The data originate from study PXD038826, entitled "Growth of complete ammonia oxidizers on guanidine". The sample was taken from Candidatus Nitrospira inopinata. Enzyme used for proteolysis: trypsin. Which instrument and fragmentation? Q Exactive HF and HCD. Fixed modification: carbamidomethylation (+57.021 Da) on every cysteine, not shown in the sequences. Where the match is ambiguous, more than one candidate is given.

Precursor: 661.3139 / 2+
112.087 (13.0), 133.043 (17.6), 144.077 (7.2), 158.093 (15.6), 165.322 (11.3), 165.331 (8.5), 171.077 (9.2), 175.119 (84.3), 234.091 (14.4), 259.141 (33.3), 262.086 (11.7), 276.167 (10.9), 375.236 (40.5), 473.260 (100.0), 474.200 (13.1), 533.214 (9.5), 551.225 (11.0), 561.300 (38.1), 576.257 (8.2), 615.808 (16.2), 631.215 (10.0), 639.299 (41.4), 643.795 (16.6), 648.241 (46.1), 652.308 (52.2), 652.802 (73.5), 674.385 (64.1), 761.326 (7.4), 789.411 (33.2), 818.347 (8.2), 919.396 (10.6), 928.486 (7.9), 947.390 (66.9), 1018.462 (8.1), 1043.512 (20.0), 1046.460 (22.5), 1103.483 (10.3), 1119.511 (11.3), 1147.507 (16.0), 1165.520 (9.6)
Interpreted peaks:
mz,ion
175.119,y1
276.167,y2
375.236,y3
561.300,y5
674.385,y6
789.411,y7
473.260,y8++
262.086,b2
533.214,b4
648.241,b5
761.326,b6
818.347,b7
947.390,b8
474.200,b8++
1046.460,b9
1147.507,b10
158.093,y1-NH3
259.141,y2-NH3
928.486,y8-NH3
1043.512,y9-NH3
631.215,b5-NH3
133.043,a1
234.091,a2
919.396,a8
1018.462,a9
1119.511,a10
652.308,p-H2O++
652.802,p-NH3++
112.087,imm(R-NH3)
Candidates, best first:
1) CTDRDIGEVTR, secure, 99%
Modifications: only the fixed ones | Molecular formula: C51H88N18O21S | Matched intensity: 85% | Cleavages seen: 9 of 10 | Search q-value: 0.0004 | Organism: Candidatus Nitrospira | Precursor neutral mass: 1320.613 Da